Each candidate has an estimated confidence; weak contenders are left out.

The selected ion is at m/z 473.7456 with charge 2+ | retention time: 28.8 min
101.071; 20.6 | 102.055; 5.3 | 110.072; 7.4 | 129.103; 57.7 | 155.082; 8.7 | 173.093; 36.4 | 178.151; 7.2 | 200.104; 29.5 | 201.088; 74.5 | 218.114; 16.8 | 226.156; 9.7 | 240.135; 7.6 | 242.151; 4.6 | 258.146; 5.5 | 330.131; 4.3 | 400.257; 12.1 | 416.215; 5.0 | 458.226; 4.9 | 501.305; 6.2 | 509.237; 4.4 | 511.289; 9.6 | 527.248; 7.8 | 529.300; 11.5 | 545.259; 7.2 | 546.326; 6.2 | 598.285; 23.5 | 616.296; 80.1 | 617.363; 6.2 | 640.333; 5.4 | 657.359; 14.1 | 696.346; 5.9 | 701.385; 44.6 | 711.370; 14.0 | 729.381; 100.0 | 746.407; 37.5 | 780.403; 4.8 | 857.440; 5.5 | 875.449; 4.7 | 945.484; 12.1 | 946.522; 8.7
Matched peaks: 218.11 = y2; 617.36 = y6; 746.41 = y7; 875.45 = y8; 201.09 = b2; 330.13 = b3; 458.23 = b4; 545.26 = b5; 616.30 = b6; 729.38 = b7; 857.44 = b8; 200.10 = y2-H2O; 527.25 = b5-H2O; 598.29 = b6-H2O; 711.37 = b7-H2O; 173.09 = a2; 701.39 = a7; 240.14 = EK-H2O internal; 242.15 = IQ internal; 258.15 = EK internal; 400.26 = KSAI internal; 416.22 = EKSA internal; 101.07 = imm. Q; 102.06 = imm. E
ID: AEEKSAIQA (99%)
Modifications: none | Formula: C39H67N11O16 | Calculated mass: 945.4767 Da | Share of listed intensity explained: 76% | From protein: Cationic amino acid transporter 2 (SLC7A2, P52569) | Residues: 629-637 | Organism: Homo sapiens | Neutral mass: 945.477 Da | Residues whose order the peaks leave open: none

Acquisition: Taxonomy: Homo sapiens. Experimental condition: strain: HCT116; material: colon cancer cells. Digestion: none; peptides measured without protease treatment. Recorded on Orbitrap Fusion Lumos.